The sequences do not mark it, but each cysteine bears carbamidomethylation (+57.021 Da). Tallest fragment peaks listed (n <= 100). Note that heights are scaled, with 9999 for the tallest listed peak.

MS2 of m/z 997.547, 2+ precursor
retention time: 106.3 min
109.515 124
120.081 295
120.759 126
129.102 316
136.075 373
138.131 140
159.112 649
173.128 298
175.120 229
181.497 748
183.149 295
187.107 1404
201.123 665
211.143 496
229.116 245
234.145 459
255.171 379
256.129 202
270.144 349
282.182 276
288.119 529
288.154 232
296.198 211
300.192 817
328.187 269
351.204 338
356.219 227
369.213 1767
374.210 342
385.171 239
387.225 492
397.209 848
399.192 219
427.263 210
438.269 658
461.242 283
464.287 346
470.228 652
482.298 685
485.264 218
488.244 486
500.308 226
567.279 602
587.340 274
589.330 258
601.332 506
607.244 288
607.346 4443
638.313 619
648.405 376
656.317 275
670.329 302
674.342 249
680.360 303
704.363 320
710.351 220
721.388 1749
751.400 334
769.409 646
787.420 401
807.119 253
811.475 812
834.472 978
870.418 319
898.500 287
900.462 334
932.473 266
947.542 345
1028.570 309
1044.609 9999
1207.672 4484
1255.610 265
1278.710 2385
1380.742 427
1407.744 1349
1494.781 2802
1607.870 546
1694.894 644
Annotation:
y2 +SK: 234.145
y3 +Y: 397.209
y5 +PL: 607.346
y6 +N: 721.388
y7 +L: 834.472
y9 +PI: 1044.609
y10 +Y: 1207.672
y11 +A: 1278.710
y12 +E: 1407.744
y13 +S: 1494.781
y14 +L: 1607.870
y15 +S: 1694.894
b2 +SV: 187.107
b3 +L: 300.192
b4 +S: 387.225
b5 +L: 500.308
b6 +S: 587.340
b8 +EA: 787.420
y1-H2O: 129.102
y5-H2O: 589.330
y6-NH3: 704.363
b3-H2O: 282.182
b4-H2O: 369.213
b5-H2O: 482.298
b8-H2O: 769.409
b9-H2O: 932.473
a2: 159.112
internal LS-CO: 173.128
internal PI-CO: 183.149
internal LS: 201.123
internal PI: 211.143
internal SLS-H2O: 270.144
internal SEA: 288.119
internal SLS: 288.154
internal YPI: 374.210
internal PILN: 438.269
internal PLYS: 461.242
internal PILNPL: 648.405
immonium Y: 136.075
Ranking:
1. SVLSLSEAYPILNPLYSK (0.99)
Protein's organism: Toxoplasma gondii
Order not shown by the fragments: S1-V2, P10-I11, P14-L15, S17-K18

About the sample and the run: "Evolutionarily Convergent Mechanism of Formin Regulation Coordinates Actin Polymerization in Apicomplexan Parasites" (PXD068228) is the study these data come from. Species of origin: Toxoplasma gondii ME49. The sample: strain: ME49; extract: in-gel tryptic digest. Proteins were proteolysed with trypsin. Instrument of acquisition: Orbitrap Eclipse.